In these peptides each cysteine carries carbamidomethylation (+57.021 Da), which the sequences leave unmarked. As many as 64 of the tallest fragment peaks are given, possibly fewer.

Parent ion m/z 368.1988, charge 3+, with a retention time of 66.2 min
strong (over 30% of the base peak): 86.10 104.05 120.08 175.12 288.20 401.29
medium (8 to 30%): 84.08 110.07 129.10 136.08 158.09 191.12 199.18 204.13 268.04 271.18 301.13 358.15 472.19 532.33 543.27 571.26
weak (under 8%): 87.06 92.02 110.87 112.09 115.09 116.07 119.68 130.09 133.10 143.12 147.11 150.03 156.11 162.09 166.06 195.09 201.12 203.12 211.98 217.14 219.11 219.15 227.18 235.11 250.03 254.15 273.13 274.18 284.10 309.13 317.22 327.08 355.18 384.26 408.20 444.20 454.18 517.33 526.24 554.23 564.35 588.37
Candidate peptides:
- YHGNVMLLR | 0.99
Formula: C49H79N15O12S; Calculated monoisotopic mass: 1101.5753 Da; Share of listed intensity explained: 67%; Bonds covered: 7 of 8; Protein: Fatty acid synthase (FASN, P49327); Residues: 2439-2447; Observed mass: 1101.575 Da
Labelled peaks:
y1 175.12
y2 288.20
y3 401.29
y4 532.33
b2 301.13
b3 358.15
b4 472.19
b5 571.26
b7 2+ 408.20
y1-NH3 158.09
y2-NH3 271.18
y3-NH3 384.26
b4-H2O 454.18
b5-NH3 554.23
a2 273.13
a4 444.20
a5 543.27
int. HG 195.09
int. LL-CO 199.18
int. LL 227.18
int. HGN 309.13
imm. L/I 86.10
imm. N 87.06
imm. M 104.05
imm. H 110.07
imm. R-NH3 112.09
imm. Y 136.08

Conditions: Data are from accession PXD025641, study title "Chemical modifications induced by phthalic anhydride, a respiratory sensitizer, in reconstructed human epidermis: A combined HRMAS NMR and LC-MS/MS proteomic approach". Source organism: Homo sapiens. The proteins had been digested by trypsin. Instrument for these spectra: Q Exactive HF.